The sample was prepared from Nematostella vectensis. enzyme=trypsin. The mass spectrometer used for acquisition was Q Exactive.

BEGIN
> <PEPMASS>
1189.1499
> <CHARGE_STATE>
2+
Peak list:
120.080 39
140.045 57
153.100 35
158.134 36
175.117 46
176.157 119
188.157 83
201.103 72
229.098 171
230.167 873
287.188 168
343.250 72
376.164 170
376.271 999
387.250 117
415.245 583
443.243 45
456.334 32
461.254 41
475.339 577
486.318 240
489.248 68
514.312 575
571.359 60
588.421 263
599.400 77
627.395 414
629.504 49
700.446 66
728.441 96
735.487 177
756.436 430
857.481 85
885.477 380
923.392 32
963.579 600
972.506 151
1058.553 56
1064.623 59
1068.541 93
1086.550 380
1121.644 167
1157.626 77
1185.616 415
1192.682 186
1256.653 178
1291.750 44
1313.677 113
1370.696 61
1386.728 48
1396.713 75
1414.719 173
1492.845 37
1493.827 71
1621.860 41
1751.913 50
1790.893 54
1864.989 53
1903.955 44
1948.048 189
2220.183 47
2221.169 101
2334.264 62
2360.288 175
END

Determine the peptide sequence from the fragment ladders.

The precursor m/z of 1189.1499 at charge 2+ translates to a neutral mass of 2376.285 Da.

Reading from the C-terminal end, the y series starts at water plus a proton (19.018):
y1 376.271: +357.253 = K(+229.16)
y2 475.339: +99.068 = V
y3 588.421: +113.082 = L/I
y4 735.487: +147.066 = F
y6 963.579: +228.092 = possibly D + L/I, or E + V, or M + P, or N + N
y7 1064.623: +101.044 = T
y8 1121.644: +57.021 = G
y9 1192.682: +71.038 = A
y10 1291.750: +99.068 = V
y? 1621.860: +330.110 = an unassigned stretch
Subtracting the last y ion from MH+: 755.43 = an unassigned stretch

b-ion series, N-terminus onward, starting at 1.007 (a proton):
b1 287.188: +286.181 = G with the terminal +229.16
b2 415.245: +128.057 = Q
b3 514.312: +99.067 = V
b4 627.395: +113.083 = L/I
b5 756.436: +129.041 = E
b6 885.477: +129.041 = E
b7 972.506: +87.029 = S
b8 1086.550: +114.044 = N
b9 1185.616: +99.066 = V
b10 1256.653: +71.037 = A
b11 1313.677: +57.024 = G
b12 1414.719: +101.042 = T

From these steps alone: (+229.16)-GQVLEESNVAGT<gap 228.092>FLVK(+229.16). L is written for L/I.

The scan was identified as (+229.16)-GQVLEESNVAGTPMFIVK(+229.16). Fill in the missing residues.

228.092: PM, 228.093 by calculation
Its calculated mass is 2376.313 Da, and the precursor gives 2376.285.

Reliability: 0.90
Peaks accounted for:
  120.080 imm. F
  201.103 PM-CO internal
  229.098 PM internal
  230.167 intact tag
  287.188 b(1)
  376.164 PMF internal
  376.271 y(1)
  387.250 a(2)
  415.245 b(2)
  475.339 y(2)
  486.318 a(3)
  489.248 PMFI internal
  514.312 b(3)
  588.421 y(3)
  599.400 a(4)
  627.395 b(4)
  728.441 a(5)
  735.487 y(4)
  756.436 b(5)
  857.481 a(6)
  885.477 b(6)
  963.579 y(6)
  972.506 b(7)
  1058.553 a(8)
  1064.623 y(7)
  1068.541 b(8)-H2O
  1086.550 b(8)
  1121.644 y(8)
  1157.626 a(9)
  1185.616 b(9)
  1192.682 y(9)
  1256.653 b(10)
  1291.750 y(10)
  1313.677 b(11)
  1386.728 a(12)
  1396.713 b(12)-H2O
  1414.719 b(12)
  1621.860 y(13)